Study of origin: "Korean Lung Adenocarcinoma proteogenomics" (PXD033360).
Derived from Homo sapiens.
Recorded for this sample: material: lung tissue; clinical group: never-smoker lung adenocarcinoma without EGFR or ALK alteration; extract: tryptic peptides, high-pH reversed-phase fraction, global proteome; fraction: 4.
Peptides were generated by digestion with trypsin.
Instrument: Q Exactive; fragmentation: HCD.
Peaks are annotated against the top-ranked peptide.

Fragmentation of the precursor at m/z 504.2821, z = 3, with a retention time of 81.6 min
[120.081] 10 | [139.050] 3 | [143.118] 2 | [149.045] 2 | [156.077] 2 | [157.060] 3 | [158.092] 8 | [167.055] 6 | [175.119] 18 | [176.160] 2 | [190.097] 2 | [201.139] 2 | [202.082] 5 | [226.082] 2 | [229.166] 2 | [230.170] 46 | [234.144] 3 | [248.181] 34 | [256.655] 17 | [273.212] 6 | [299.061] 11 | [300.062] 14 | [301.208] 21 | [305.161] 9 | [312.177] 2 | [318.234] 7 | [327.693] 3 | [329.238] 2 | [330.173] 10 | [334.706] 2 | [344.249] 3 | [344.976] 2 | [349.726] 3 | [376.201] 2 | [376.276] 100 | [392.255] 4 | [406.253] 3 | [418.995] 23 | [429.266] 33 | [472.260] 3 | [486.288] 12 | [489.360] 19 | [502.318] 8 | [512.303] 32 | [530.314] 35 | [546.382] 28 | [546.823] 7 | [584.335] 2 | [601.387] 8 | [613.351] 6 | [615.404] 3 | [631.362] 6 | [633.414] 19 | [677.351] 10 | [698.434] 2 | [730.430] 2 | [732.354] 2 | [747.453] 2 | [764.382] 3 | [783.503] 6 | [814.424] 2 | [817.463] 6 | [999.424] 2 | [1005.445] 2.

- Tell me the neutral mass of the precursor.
  It comes to 1509.824 Da, via (m/z − 1.00728) × 3.

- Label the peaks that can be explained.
  376.28 [y1 +K(tmt)] | 489.36 [y2 +I] | 546.38 [y3 +G] | 633.41 [y4 +S] | 747.45 [y5 +N] | 301.21 [b1 +(tmt)-A] | 429.27 [b2 +Q] | 530.31 [b3 +T] | 677.35 [b4 +M(ox)] | 764.38 [b5 +S] | 615.40 [y4-H2O] | 730.43 [y5-NH3] | 817.46 [y6-NH3] | 512.30 [b3-H2O] | 613.35 [b4-CH4SO] | 814.42 [b6-CH4SO] | 1005.45 [b8-NH3] | 273.21 [a1] | 502.32 [a3] | 202.08 [int SN] | 230.17 [tag ion]

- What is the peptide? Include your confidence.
  (tmt)-AQTM(ox)SNSGIK(tmt)
How sure: secure
Other possibilities: n/a

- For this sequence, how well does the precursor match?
  The mass error is +1.2 ppm, as the calculated m/z is 504.2815.